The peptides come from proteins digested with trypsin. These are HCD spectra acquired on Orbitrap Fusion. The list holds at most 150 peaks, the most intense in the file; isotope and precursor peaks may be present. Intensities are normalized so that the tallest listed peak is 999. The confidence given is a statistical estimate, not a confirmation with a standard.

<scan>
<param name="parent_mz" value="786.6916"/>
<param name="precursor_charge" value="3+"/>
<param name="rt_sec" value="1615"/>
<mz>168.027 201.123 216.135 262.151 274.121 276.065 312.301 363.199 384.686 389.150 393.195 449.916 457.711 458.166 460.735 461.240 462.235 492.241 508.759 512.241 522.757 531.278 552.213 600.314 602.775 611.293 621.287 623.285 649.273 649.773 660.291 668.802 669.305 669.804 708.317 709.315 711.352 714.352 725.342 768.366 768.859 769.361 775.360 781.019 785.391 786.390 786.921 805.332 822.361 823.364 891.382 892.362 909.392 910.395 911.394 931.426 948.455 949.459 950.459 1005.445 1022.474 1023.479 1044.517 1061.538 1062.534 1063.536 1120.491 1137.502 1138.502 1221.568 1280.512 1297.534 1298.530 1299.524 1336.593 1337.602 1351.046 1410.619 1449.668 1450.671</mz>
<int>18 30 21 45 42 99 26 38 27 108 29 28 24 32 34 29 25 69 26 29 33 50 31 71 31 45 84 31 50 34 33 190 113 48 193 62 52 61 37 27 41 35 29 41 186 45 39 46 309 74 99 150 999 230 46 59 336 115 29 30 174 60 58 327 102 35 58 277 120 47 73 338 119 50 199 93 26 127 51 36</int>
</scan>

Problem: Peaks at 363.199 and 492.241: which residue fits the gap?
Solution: gap=129.042; residue=glutamate (E); residue mass=129.043

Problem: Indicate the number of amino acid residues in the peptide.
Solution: It has 21 residues.

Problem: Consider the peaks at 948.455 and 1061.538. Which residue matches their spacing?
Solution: That is a gap of 113.083, so it matches leucine or isoleucine (L/I) (residue mass 113.084).

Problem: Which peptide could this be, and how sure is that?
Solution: {"SKGQQANAYLC[Carbamidomethyl]DISNSEETSR": "98%"}

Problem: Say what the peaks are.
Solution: 262.151 -> y2; 363.199 -> y3; 492.241 -> y4; 621.287 -> y5; 708.317 -> y6; 822.361 -> y7; 909.392 -> y8; 1022.474 -> y9; 1137.502 -> y10; 1297.534 -> y11; 649.273 -> y11(2+); 1410.619 -> y12; 216.135 -> b2; 600.314 -> b6; 714.352 -> b7; 393.195 -> b8(2+); 948.455 -> b9; 1061.538 -> b10; 531.278 -> b10(2+); 1221.568 -> b11; 611.293 -> b11(2+); 1336.593 -> b12; 668.802 -> b12(2+); 1449.668 -> b13; 725.342 -> b13(2+); 768.859 -> b14(2+); 805.332 -> y7-17; 891.382 -> y8-18; 892.362 -> y8-17; 1005.445 -> y9-17; 1280.512 -> y11-17; 512.241 -> b5-17; 768.366 -> b8-17; 384.686 -> b8-17(2+); 931.426 -> b9-17; 1044.517 -> b10-17; 522.757 -> b10-17(2+); 602.775 -> b11-17(2+); 660.291 -> b12-17(2+); 781.019 -> precursor-17(3+); 201.123 -> IS internal; 274.121 -> LC[Carbamidomethyl] internal; 276.065 -> C[Carbamidomethyl]D internal; 389.150 -> LC[Carbamidomethyl]D internal; 462.235 -> NAYL internal; 552.213 -> YLC[Carbamidomethyl]D internal; 649.773 -> y11(2+)+i; 669.305 -> b12(2+)+i; 669.804 -> b12(2+)+2i; 709.315 -> y6+i; 769.361 -> b14(2+)+i; 823.364 -> y7+i; 910.395 -> y8+i; 911.394 -> y8+2i; 949.459 -> b9+i; 950.459 -> b9+2i; 1023.479 -> y9+i; 1062.534 -> b10+i; 1063.536 -> b10+2i; 1138.502 -> y10+i; 1298.530 -> y11+i; 1299.524 -> y11+2i; 1337.602 -> b12+i; 1450.671 -> b13+i